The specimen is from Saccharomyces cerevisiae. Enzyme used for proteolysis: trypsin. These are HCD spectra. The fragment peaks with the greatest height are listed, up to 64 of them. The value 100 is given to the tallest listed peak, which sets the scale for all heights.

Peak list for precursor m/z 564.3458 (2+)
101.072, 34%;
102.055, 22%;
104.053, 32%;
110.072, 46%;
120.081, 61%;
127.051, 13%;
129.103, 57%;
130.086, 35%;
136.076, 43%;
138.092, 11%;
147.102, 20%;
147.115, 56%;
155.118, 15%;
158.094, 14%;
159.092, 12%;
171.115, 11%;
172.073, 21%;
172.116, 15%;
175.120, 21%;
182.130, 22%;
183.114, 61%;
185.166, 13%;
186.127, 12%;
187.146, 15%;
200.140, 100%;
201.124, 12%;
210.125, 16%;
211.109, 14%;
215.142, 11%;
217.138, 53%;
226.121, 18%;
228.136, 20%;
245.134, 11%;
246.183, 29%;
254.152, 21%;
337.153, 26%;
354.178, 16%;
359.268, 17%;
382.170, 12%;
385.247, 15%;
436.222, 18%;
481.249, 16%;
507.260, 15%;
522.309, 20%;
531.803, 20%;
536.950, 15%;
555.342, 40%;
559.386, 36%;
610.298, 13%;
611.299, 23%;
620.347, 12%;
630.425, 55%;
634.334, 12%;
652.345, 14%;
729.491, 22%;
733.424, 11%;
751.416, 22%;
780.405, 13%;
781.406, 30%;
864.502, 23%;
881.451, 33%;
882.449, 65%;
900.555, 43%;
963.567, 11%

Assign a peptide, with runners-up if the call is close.
QVGNVATVLVK (confidence 99%)

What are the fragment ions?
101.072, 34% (a1+);
102.055, 22% (?);
104.053, 32% (?);
110.072, 46% (?);
120.081, 61% (?);
127.051, 13% (?);
129.103, 57% (y1-H2O+);
130.086, 35% (y1-NH3+);
136.076, 43% (?);
138.092, 11% (?);
147.102, 20% (?);
147.115, 56% (y1+);
155.118, 15% (?);
158.094, 14% (?);
159.092, 12% (?);
171.115, 11% (?);
172.073, 21% (?);
172.116, 15% (?);
175.120, 21% (?);
182.130, 22% (?);
183.114, 61% (?);
185.166, 13% (?);
186.127, 12% (?);
187.146, 15% (?);
200.140, 100% (a2+);
201.124, 12% (?);
210.125, 16% (b2-H2O+);
211.109, 14% (b2-NH3+);
215.142, 11% (?);
217.138, 53% (?);
226.121, 18% (?);
228.136, 20% (b2+);
245.134, 11% (?);
246.183, 29% (y2+);
254.152, 21% (?);
337.153, 26% (?);
354.178, 16% (?);
359.268, 17% (y3+);
382.170, 12% (b4-NH3+);
385.247, 15% (internal ATVL);
436.222, 18% (?);
481.249, 16% (b5-NH3+);
507.260, 15% (?);
522.309, 20% (?);
531.803, 20% (?);
536.950, 15% (?);
555.342, 40% (precursor-H2O++);
559.386, 36% (y5+);
610.298, 13% (?);
611.299, 23% (?);
620.347, 12% (?);
630.425, 55% (y6+);
634.334, 12% (?);
652.345, 14% (b7-H2O+);
729.491, 22% (y7+);
733.424, 11% (?);
751.416, 22% (b8-H2O+);
780.405, 13% (?);
781.406, 30% (?);
864.502, 23% (b9-H2O+);
881.451, 33% (?);
882.449, 65% (?);
900.555, 43% (y9+);
963.567, 11% (b10-H2O+)